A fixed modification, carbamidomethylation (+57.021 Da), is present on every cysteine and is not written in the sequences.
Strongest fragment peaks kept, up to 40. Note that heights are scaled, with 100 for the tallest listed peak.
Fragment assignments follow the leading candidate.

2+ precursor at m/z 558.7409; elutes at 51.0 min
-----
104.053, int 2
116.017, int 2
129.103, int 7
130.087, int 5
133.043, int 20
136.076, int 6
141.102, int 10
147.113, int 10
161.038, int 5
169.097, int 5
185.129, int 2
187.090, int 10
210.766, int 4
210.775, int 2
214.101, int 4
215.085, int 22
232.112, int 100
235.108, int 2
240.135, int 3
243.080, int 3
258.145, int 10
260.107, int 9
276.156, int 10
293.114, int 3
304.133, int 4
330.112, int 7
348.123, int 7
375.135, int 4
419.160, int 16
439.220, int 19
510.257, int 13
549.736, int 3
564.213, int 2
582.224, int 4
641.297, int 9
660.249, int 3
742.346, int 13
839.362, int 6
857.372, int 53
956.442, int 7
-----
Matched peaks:
147.113 → y1 +K
276.156 → y2 +E
439.220 → y3 +Y
510.257 → y4 +A
641.297 → y5 +M
742.346 → y6 +T
857.372 → y7 +D
956.442 → y8 +V
260.107 → b2 +CV
375.135 → b3 +D
129.103 → y1-H2O
130.087 → y1-NH3
258.145 → y2-H2O
839.362 → y7-H2O
660.249 → b6-H2O
133.043 → a1
232.112 → a2
549.736 → precursor-H2O^2
235.108 → AY internal
293.114 → YE internal
304.133 → TMA internal
330.112 → DTM-H2O internal
348.123 → DTM internal
419.160 → DTMA internal
104.053 → imm(M)
136.076 → imm(Y)
Top candidate: CVDTMAYEK
Confidence: confident
Chemical formula: C46H73N11O17S2 | Calculated mass: 1115.4627 Da | Error: +4.0 ppm | Matched intensity: 82% | Protein: Secretoglobin family 1D member 1 (SCGB1D1, O95968) | Precursor neutral mass: 1115.467 Da | Order taken from the database: none

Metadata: The biological source of the sample is Homo sapiens. Experimental condition: material: stimulated saliva; extract: LysC and trypsin digest; method: nano-LC C18 reversed phase, Q Exactive HF, top12 DDA HCD. Cleavage enzyme: trypsin. Fragmentation technique: HCD.